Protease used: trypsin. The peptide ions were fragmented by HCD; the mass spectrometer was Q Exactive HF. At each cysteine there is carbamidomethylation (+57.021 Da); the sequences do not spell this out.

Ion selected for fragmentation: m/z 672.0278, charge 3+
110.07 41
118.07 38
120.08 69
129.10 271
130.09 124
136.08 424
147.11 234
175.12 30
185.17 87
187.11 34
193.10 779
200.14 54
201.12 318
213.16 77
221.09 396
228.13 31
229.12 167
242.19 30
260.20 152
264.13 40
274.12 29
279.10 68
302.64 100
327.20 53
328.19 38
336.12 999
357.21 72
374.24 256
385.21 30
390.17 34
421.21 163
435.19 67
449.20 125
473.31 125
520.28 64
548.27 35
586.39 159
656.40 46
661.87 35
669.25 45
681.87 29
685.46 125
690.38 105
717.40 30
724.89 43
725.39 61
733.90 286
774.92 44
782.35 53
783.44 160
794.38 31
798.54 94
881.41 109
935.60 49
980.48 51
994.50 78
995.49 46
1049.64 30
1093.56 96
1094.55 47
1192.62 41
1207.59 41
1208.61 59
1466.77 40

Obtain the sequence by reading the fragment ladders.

Taking the precursor at m/z 672.0278 with its charge of 3+, we get a neutral mass of 2013.062 Da.

Reading the y ions from the C-terminus, with water plus a proton (19.018) as the start:
y1 147.11: +128.09 = K
y2 260.20: +113.09 = L/I
y3 374.24: +114.04 = N
y4 473.31: +99.07 = V
y5 586.39: +113.08 = L/I
y6 685.46: +99.07 = V
y7 798.54: +113.08 = L/I
y8 935.60: +137.06 = H
y9 1049.64: +114.04 = N
Intact peptide (MH+) less the final y ion: 964.43 = residues not identified by this step

b fragments, read from the N-terminus, starting with one proton (1.007):
b2 221.09: +220.08 = a gap that fits G + Y (order open)
b3 336.12: +115.03 = D
b4 449.20: +113.08 = L/I
b5 548.27: +99.07 = V

From b 548.27, y 1049.64 and the neutral mass: 417.17 = residues not identified by this step

Partial sequence: <220.08>DLV<417.17>NHLVLVNLK. I and L are not distinguished.

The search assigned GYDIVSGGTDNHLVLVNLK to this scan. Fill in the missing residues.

GY accounts for the 220.08 gap (calc. 220.085).
SGGTD accounts for the 417.17 gap (calc. 417.150).
Whole peptide: calculated 2013.053 Da, measured 2013.062.

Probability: 99%
Peak identities: immonium H at 110.07 | y1-18 at 129.10 | y1-17 at 130.09 | immonium Y at 136.08 | y1 at 147.11 | internal IV-28 at 185.17 | internal VS at 187.11 | a2 at 193.10 | internal NL-28 at 200.14 | internal DI-28 at 201.12 | internal IV at 213.16 | b2 at 221.09 | internal NL at 228.13 | internal DI at 229.12 | y2-18 at 242.19 | y2 at 260.20 | internal YD at 279.10 | internal LVN at 327.20 | internal DIV at 328.19 | b3 at 336.12 | y3-17 at 357.21 | y3 at 374.24 | a4 at 421.21 | b4 at 449.20 | y4 at 473.31 | a5 at 520.28 | b5 at 548.27 | y5 at 586.39 | y12^2 at 661.87 | y13-17^2 at 681.87 | y6 at 685.46 | y13^2 at 690.38 | y14-18^2 at 724.89 | y14-17^2 at 725.39 | y14^2 at 733.90 | y15-17^2 at 774.92 | y15^2 at 783.44 | y7 at 798.54 | y8 at 935.60 | y9 at 1049.64